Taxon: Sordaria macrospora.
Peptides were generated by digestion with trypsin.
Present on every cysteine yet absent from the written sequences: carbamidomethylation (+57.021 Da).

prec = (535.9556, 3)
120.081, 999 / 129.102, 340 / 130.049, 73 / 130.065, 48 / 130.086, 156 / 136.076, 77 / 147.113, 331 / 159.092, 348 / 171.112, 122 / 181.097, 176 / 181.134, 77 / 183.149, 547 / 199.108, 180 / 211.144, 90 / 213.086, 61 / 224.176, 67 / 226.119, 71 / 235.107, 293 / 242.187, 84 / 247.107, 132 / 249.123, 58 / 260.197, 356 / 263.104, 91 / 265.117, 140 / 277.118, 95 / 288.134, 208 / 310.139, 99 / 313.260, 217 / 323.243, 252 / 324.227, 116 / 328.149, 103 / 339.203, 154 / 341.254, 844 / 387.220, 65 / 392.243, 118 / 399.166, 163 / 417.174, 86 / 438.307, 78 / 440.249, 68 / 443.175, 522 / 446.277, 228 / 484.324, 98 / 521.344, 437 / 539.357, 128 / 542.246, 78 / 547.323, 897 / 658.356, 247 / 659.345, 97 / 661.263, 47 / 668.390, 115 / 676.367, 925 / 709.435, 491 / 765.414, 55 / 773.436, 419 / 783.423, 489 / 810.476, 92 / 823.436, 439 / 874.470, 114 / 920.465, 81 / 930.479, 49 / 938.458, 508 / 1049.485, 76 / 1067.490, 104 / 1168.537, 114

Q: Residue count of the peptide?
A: Length: 13 residues.

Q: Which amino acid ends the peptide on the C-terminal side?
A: That is lysine (K).

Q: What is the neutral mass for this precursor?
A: With 1.00728 as the proton mass, (m/z − 1.00728) × 3 = 1604.845 Da.

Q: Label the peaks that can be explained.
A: 147.11 is y(1) +K, 260.20 is y(2) +L, 446.28 is y(3) +W, 547.32 is y(4) +T, 676.37 is y(5) +E, 823.44 is y(6) +F, 938.46 is y(7) +D, 1067.49 is y(8) +E, 1168.54 is y(9) +T, 242.19 is b(2) +KI, 341.25 is b(3) +V, 438.31 is b(4) +P, 539.36 is b(5) +T, 668.39 is b(6) +E, 783.42 is b(7) +D, 930.48 is b(8) +F, 129.10 is y(1)-H2O, 130.09 is y(1)-NH3, 658.36 is y(5)-H2O, 659.35 is y(5)-NH3, 920.47 is y(7)-H2O, 1049.49 is y(8)-H2O, 224.18 is b(2)-H2O, 323.24 is b(3)-H2O, 324.23 is b(3)-NH3, 211.14 is b(4)-NH3^2, 521.34 is b(5)-H2O, 765.41 is b(7)-H2O, 313.26 is a(3), 171.11 is internal PT-CO, 181.10 is internal PT-H2O, 199.11 is internal PT, 235.11 is internal DF-CO, 249.12 is internal FE-CO, 263.10 is internal DF, 277.12 is internal FE, 288.13 is internal TW, 310.14 is internal PTE-H2O, 328.15 is internal PTE, 399.17 is internal ETW-H2O, 417.17 is internal ETW, 443.18 is internal PTED, 120.08 is Imm-F, 159.09 is Imm-W

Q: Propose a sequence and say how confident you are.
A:
1) KIVPTEDFETWLK (very high)

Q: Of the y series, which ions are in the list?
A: y1, y2, y3, y4, y5, y6, y7, y8 and y9.

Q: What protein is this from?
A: NmrA-like domain-containing protein (SMACR_05656, A0A8S8ZG92), residues 286 to 298.

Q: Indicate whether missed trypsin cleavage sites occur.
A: 1, located after K1.